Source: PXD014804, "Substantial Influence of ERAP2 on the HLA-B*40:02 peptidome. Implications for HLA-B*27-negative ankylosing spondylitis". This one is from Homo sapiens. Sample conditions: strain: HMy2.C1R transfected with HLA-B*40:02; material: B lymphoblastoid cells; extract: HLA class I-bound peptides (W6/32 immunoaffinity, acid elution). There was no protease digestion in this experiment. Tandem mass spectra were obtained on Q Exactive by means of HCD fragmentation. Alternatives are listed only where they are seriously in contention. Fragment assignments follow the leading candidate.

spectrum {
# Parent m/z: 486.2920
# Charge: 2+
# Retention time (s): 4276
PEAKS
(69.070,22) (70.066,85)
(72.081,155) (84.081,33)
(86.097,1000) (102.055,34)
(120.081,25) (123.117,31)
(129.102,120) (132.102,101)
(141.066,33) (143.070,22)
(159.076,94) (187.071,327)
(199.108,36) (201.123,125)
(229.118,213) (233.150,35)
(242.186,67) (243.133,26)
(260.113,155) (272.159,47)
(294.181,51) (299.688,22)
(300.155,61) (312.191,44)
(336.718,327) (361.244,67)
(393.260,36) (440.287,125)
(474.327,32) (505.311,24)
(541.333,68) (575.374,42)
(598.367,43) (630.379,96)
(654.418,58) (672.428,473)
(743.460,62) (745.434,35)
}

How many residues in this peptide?
The peptide is 9 residues long.

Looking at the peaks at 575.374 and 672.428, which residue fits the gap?
The peaks are 97.054 apart, matching proline (P) with residue mass 97.053.

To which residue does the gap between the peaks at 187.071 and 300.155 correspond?
Spacing 113.084 -> leucine or isoleucine (L/I), residue mass 113.084.

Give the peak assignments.
132.102	y1 +L
233.150	y2 +T
361.244	y3 +K
474.327	y4 +L
575.374	y5 +T
672.428	y6 +P
336.718	y6 2+
393.260	y7 2+ +I
187.071	b2 +GE
300.155	b3 +I
654.418	y6-H2O
159.076	a2
272.159	a3
199.108	internal-PT
242.186	internal-LK
243.133	internal-EI
294.181	internal-IPT-H2O
312.191	internal-IPT
440.287	internal-PTLK
541.333	internal-PTLKT
70.066	imm P
84.081	imm K-NH3
86.097	imm L/I
102.055	imm E

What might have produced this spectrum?
GEIPTLKTL - high